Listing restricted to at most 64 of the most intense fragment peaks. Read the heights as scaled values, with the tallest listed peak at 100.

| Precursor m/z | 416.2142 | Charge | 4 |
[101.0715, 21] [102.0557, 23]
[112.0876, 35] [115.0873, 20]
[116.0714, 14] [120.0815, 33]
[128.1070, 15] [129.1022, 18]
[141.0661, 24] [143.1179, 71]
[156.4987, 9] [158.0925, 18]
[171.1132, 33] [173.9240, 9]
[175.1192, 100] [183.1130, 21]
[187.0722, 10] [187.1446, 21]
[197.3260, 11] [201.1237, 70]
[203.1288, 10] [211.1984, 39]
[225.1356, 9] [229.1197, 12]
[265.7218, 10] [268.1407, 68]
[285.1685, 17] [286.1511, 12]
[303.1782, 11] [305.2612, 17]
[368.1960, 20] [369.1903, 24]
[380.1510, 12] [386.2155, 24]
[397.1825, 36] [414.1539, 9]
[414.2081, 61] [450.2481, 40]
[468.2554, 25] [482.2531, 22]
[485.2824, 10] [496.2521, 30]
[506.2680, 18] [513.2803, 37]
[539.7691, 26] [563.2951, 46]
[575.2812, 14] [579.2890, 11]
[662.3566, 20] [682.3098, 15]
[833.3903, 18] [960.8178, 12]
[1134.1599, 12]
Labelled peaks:
mz,ion
175.1192,y1
143.1179,int(VA-CO)
201.1237,int(EV-CO)
268.1407,b2-NH3
414.2081,b3
450.2481,y3
513.2803,b4
397.1825,b3-NH3
112.0876,imm(R-NH3)
120.0815,imm(F)
171.1132,int(VA)
496.2521,b4-NH3
539.7691,y8^2
386.2155,a3
102.0557,imm(E)
482.2531,y7^2
101.0715,a1
368.1960,y5^2
158.0925,y1-NH3
833.3903,y6-NH3
285.1685,b2
682.3098,b6-NH3
575.2812,y9^2
229.1197,int(EV)
286.1511,y2-NH3
303.1782,y2
579.2890,y4
187.0722,int(AD)
485.2824,a4
Peptide call: QREVADLDREFQR 99%
Modified residues: none
Chemical formula: C69H112N24O24
Precursor error: -0.3 ppm
Bonds covered: 10 of 12
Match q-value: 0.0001
Protein match: Hypothetical outer membrane protein (H16_A2046, Q0KA25)
Taxon: Cupriavidus necator
Residues whose order the peaks leave open: Q1-R2, L7-D8

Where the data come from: Taxonomy: Cupriavidus necator H16. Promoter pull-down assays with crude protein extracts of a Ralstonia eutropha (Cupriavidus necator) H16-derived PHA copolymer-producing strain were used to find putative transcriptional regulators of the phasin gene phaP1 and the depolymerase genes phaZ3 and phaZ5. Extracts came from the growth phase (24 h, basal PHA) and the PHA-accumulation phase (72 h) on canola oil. The sample: strain: Re2058/pCB113 (derived from H16); material: promoter pull-down eluate from crude protein extract; medium: mineral salts medium with canola oil and urea; treatment: promoter DNA pull-down. Digested with trypsin. MS instrument: Q Exactive HF. Processing: isotope clusters collapsed and converted to charge 1; other peaks left as measured.